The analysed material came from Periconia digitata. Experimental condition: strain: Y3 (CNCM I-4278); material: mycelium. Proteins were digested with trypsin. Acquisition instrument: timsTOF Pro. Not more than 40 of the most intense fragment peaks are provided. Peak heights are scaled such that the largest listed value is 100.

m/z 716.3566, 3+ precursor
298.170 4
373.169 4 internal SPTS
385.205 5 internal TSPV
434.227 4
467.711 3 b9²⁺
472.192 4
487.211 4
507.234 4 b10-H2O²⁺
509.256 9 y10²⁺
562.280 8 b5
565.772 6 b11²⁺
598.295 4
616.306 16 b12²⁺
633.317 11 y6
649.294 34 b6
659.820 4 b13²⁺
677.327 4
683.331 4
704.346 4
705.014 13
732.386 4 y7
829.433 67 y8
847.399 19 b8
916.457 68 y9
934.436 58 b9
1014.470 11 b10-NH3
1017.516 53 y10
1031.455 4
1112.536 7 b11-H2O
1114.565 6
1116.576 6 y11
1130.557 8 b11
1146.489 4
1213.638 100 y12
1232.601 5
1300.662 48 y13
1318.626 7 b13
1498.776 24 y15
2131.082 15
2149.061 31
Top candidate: HQQPASPTSPVTSPVNAEATK
Certainty: very strong
PTMs: none
Elemental formula: C91H147N27O33
Precursor error: -8.1 ppm
Protein: Uncharacterized protein (PDIGIT_LOCUS7175, A0A9W4UFV2)
Protein positions: 118-138
Organism: Periconia digitata
Observed mass: 2146.048 Da